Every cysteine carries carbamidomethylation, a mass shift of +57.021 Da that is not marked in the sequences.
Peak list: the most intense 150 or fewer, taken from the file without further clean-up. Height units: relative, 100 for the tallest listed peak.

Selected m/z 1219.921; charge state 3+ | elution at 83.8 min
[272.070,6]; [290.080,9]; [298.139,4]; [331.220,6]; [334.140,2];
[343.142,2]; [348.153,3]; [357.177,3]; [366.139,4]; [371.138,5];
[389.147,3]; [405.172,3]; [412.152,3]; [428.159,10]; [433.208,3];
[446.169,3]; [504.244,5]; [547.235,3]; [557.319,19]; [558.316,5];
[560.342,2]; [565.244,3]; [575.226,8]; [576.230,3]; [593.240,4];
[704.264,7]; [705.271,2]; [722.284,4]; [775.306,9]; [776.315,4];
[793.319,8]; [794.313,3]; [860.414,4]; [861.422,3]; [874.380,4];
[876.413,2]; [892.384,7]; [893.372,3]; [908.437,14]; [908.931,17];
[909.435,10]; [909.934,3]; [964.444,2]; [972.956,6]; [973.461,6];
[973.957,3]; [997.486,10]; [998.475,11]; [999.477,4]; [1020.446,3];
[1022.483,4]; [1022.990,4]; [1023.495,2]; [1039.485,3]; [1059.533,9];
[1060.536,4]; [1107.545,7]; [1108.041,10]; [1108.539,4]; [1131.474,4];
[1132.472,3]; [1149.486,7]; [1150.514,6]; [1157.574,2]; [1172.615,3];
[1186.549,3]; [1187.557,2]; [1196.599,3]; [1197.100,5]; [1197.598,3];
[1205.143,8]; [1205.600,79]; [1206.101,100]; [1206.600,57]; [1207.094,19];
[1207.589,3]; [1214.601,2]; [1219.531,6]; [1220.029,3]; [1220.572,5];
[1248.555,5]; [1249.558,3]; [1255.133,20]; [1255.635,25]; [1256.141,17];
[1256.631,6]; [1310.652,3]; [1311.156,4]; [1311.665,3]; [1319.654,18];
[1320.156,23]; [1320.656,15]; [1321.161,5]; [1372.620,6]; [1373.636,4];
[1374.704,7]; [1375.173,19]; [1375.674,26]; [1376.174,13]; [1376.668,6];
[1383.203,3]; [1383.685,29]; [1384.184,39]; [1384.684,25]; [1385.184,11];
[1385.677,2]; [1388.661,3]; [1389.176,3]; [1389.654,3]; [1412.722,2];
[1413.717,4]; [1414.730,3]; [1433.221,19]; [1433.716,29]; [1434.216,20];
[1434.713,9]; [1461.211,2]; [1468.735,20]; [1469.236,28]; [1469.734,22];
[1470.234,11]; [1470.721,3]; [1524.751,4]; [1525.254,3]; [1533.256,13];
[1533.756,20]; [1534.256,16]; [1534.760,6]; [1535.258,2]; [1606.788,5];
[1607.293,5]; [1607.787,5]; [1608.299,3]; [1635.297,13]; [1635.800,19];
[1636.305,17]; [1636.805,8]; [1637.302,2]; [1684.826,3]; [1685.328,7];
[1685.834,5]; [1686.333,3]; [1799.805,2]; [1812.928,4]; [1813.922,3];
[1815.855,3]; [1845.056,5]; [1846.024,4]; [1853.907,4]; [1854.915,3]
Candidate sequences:
1. ECVGFEAVQEVPVGLVQ(deam)PASATLYDYYNPERR (60%)
2. ECVGFEAVQEVPVGLVQPASATLYDYYN(deam)PERR (30%)
Fragment ions for the leading candidate: b2-H2O 272.070, b2 290.080, int. Q(deam)PA 298.139, y2 331.220, int. GFE 334.140, int. FEA 348.153, int. VQE 357.177, b3-H2O 371.138, b3 389.147, b4-H2O 428.159, int. VGFE 433.208, b4 446.169, y4 557.319, a5 565.244, b5-H2O 575.226, b5-H2O iso1 576.230, b5 593.240, b6-H2O 704.264, b6-H2O iso1 705.271, b6 722.284, b7-H2O 775.306, b7-H2O iso1 776.315, b7 793.319, b8-H2O 874.380, b8 892.384, y15++ 908.437, y15++ iso1 908.931, y15++ iso2 909.435, y15++ iso3 909.934, y16-NH3++ 964.444, y16++ 972.956, y16++ iso1 973.461, y16++ iso2 973.957, y7 997.486, b9 1020.446, y17++ 1022.483, y17++ iso1 1022.990, y17++ iso2 1023.495, y19++ 1107.545, y19++ iso1 1108.041, y19++ iso2 1108.539, b10-H2O 1131.474, b10-H2O iso1 1132.472, b10 1149.486, y21-H2O++ 1196.599, y21-NH3++ 1197.100, y21-NH3++ iso1 1197.598, y21++ 1205.600, y21++ iso1 1206.101, y21++ iso2 1206.600, y21++ iso3 1207.094, b11 1248.555, b11 iso1 1249.558, y22++ 1255.133, y22++ iso1 1255.635, y22++ iso2 1256.141, y23-H2O++ 1310.652, y23-H2O++ iso1 1311.156, y23-H2O++ iso2 1311.665, y23++ 1319.654, y23++ iso1 1320.156, y23++ iso2 1320.656, y23++ iso3 1321.161, y24-H2O++ 1374.704, y24-NH3++ 1375.173, y24-NH3++ iso1 1375.674, y24-NH3++ iso2 1376.174, y24-NH3++ iso3 1376.668, y24++ 1383.685, y24++ iso1 1384.184, y24++ iso2 1384.684, y24++ iso3 1385.184, y10 1388.661, y10 iso1 1389.654, y25++ 1433.221, y25++ iso1 1433.716, y25++ iso2 1434.216, y25++ iso3 1434.713, y26++ 1468.735, y26++ iso1 1469.236, y26++ iso2 1469.734, y26++ iso3 1470.234, y27-NH3++ 1524.751, y27-NH3++ iso1 1525.254, y27++ 1533.256, y27++ iso1 1533.756, y27++ iso2 1534.256, y27++ iso3 1534.760, y28++ 1606.788, y28++ iso1 1607.293, y28++ iso2 1607.787, y28++ iso3 1608.299, y29++ 1635.297, y29++ iso1 1635.800, y29++ iso2 1636.305, y29++ iso3 1636.805, y30++ 1684.826, y30++ iso1 1685.328, y30++ iso2 1685.834, y30++ iso3 1686.333, y15 1815.855

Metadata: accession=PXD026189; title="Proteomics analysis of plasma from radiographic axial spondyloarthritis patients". This one is from Homo sapiens. Recorded for this sample: material: depleted plasma; treatment: adalimumab; clinical group: axial spondyloarthritis, non-responder. enzyme=trypsin. MS instrument: Q Exactive HF.